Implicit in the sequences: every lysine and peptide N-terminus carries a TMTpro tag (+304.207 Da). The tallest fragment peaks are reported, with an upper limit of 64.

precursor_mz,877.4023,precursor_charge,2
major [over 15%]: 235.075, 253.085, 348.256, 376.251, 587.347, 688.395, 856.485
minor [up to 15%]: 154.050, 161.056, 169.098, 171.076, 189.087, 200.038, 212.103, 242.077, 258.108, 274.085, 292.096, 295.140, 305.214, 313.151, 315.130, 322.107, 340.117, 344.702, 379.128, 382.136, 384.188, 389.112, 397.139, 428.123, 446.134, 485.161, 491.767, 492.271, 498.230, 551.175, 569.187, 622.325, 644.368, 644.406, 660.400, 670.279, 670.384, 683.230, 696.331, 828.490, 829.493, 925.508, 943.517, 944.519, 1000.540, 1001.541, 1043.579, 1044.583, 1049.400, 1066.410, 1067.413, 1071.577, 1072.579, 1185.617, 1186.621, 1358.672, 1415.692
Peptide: APNTPASGANGDGSM[Oxidation]S
Confidence: 0.99
Elemental formula: C63[13C]7H113N19[15N]2O29S
Calculated monoisotopic mass: 1752.7909 Da
Precursor mass error: -0.5 ppm
Explained intensity: 79%
Cleavages seen: 11 of 15
Taxon: Achromobacter lyticus
Peak annotations:
ion	m/z
y2	253.085
y3	340.117
y4	397.139
y6	569.187
y7	683.230
y12	1066.410
b1	376.251
b3	587.347
b4	688.395
b6	856.485
b7	943.517
b8	1000.540
b9	1071.577
b10	1185.617
y2-64	189.087
y2-18	235.075
y3-18	322.107
y4-18	379.128
y6-18	551.175
b4-18	670.384
b7-18	925.508
a1	348.256
a4	660.400
a6	828.490
a9	1043.579
PA internal	169.098
PN internal	212.103
GSM[Oxidation]-18 internal	274.085
GSM[Oxidation] internal	292.096
PNT-18 internal	295.140
PNT internal	313.151
NTPA internal	384.188
PASGAN internal	498.230
intact tag	305.214
a6 13C	829.493
b7 13C	944.519

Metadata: The sample was obtained from Mus musculus. Sample details: extract: streptavidin-enriched biotinylated proteins; fraction: fraction 2. Cleavage enzyme: trypsin. Note that fragmentation was by HCD.